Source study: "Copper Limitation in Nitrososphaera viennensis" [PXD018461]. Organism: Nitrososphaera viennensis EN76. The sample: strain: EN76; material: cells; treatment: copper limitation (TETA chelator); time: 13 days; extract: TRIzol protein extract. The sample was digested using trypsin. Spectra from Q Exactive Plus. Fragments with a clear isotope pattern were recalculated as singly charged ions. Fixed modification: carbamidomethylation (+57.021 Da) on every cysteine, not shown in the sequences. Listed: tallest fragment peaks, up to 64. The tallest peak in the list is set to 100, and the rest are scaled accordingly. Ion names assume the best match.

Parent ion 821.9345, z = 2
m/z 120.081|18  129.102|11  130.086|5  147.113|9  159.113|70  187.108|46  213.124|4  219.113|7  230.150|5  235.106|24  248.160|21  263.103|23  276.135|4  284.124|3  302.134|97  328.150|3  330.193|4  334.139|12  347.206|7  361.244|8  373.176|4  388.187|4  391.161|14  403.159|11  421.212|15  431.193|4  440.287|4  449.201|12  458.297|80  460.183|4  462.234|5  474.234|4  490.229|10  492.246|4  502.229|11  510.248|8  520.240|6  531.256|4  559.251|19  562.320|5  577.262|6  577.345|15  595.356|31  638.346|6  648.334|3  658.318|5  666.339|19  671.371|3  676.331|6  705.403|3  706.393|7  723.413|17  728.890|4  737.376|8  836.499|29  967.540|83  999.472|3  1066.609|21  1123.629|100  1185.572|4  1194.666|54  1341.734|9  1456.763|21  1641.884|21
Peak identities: y1 +K at 147.113; y2 +T at 248.160; y3 +L at 361.244; y4 +P at 458.297; y5 +H at 595.356; y6 +Q at 723.413; y7 +L at 836.499; y8 +M at 967.540; y9 +V at 1066.609; y10 +G at 1123.629; y10++ at 562.320; y11 +A at 1194.666; y12 +F at 1341.734; y12++ at 671.371; y13 +D at 1456.763; y13++ at 728.890; b2 +SV at 187.108; b3 +D at 302.134; b4 +F at 449.201; b5 +A at 520.240; b6 +G at 577.262; b7 +V at 676.331; b11 at 1185.572; y1-H2O at 129.102; y1-NH3 at 130.086; y2-H2O at 230.150; y4-H2O at 440.287; y5-H2O at 577.345; y6-H2O at 705.403; y6-NH3 at 706.393; b3-H2O at 284.124; b4-H2O at 431.193; b5-H2O at 502.229; b6-H2O at 559.251; b7-H2O at 658.318; a2 at 159.113; a5 at 492.246; a7 at 648.334; int. FA at 219.113; int. DF-CO at 235.106; int. DF at 263.103; int. FAG at 276.135; int. DFA at 334.139; int. DFAG at 391.161; int. MLQH at 510.248; F immonium at 120.081
Leading candidate: SVDFAGVMLQHPLTK (high, 99%)
PTMs: none
Chemical formula: C74H119N19O21S
Error: -0.3 ppm
Share of listed intensity explained: 87%
Bonds covered: 13 of 14
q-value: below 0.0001
Protein: DNA-directed RNA polymerase subunit Rpo11 (rpoL, A0A060HNF8)
Position in protein: 43-57
Organism: Nitrososphaera viennensis